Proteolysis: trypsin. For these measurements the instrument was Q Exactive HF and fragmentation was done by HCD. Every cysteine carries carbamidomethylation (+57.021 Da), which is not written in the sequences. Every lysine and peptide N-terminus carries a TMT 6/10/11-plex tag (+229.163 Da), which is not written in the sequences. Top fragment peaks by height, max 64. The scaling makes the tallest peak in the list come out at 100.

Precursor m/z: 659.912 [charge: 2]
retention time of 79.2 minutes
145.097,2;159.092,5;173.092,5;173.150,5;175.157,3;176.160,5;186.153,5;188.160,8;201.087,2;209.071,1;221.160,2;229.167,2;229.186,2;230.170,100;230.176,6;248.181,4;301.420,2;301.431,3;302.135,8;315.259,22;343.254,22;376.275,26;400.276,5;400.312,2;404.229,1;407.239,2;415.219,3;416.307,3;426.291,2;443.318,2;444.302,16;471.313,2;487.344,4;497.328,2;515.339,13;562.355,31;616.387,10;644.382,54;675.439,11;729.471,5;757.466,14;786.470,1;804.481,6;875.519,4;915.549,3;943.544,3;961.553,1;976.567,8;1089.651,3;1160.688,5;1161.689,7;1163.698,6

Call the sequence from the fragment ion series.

The precursor has m/z 659.912 and charge 2+, which gives a neutral mass of 1317.809 Da.

y series, read from the C-terminus, beginning at water plus a proton (19.018):
y1 376.275: +357.257 = K(+229.16)
y2 562.355: +186.080 = W
y3 675.439: +113.084 = L/I
y4 804.481: +129.042 = E
y5 875.519: +71.038 = A
y6 976.567: +101.048 = T
Going from the last y ion to the whole peptide (MH+): 342.25 = L/I with the terminal +229.16

b series, N-terminal residue first, counted from a proton (1.007):
b1 343.254: +342.247 = L/I with the terminal +229.16
b2 444.302: +101.048 = T
b3 515.339: +71.037 = A
b4 644.382: +129.043 = E
b5 757.466: +113.084 = L/I
b6 943.544: +186.078 = W
Gap from the last b ion to MH+ - H2O: 357.26 = K(+229.16)

LTAEIWK, calculated mass 1317.806 Da, is the peptide that was matched. These steps cannot tell L from I.

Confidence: 0.99
Interpreted peaks:
mz,ion
376.275,y1
562.355,y2
675.439,y3
804.481,y4
875.519,y5
976.567,y6
343.254,b1
444.302,b2
515.339,b3
644.382,b4
757.466,b5
943.544,b6
786.470,y4-H2O
426.291,b2-H2O
497.328,b3-H2O
315.259,a1
416.307,a2
487.344,a3
616.387,a4
729.471,a5
915.549,a6
145.097,internal-TA-CO
173.092,internal-TA
201.087,internal-AE
302.135,internal-TAE
415.219,internal-TAEI
159.092,immonium W
230.170,tag ion